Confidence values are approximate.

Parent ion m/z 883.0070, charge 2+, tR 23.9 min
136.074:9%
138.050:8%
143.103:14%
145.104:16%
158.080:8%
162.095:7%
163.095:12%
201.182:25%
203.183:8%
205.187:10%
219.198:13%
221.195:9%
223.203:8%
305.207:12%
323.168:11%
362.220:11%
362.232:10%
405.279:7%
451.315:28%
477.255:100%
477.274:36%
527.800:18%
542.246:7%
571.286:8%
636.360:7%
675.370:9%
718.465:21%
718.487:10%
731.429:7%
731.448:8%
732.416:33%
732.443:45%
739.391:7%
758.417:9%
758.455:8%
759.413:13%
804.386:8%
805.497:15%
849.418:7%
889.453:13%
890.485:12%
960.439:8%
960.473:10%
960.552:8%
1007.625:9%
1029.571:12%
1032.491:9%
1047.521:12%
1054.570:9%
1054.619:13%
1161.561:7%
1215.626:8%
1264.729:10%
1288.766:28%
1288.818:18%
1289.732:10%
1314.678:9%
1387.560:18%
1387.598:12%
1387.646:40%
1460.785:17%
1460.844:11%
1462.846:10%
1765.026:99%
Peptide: [iTRAQ8plex]-GDPALMASPAVK[iTRAQ8plex] - 0.99
PTMs: an iTRAQ 8-plex tag on the N-terminus and an iTRAQ 8-plex tag on K12 | Precursor mass error: -4.0 ppm | Intensity explained: 25% | Bond coverage: 8 of 11 | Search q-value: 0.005 | From protein: NAD(P)H-hydrate epimerase (NAXE, A0ABI7X533) | Location: 47-58 | Species: Felis catus | Neutral mass: 1763.999 Da
Assignments: 451.315 -> y1, 718.487 -> y4, 805.497 -> y5, 1288.766 -> y10, 362.232 -> b1, 477.255 -> b2, 758.417 -> b5, 889.453 -> b6, 1047.521 -> b8, 1215.626 -> b10, 1314.678 -> b11, 636.360 -> y10-NH3^2+, 571.286 -> int. PALMAS

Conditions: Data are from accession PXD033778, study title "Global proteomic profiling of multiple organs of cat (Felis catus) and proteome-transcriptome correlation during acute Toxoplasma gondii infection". The sample was sourced from Felis catus. Experimental condition: time: 7 days post-infection. The digestion used trypsin. The experiment used TripleTOF 5600 as its mass spectrometer.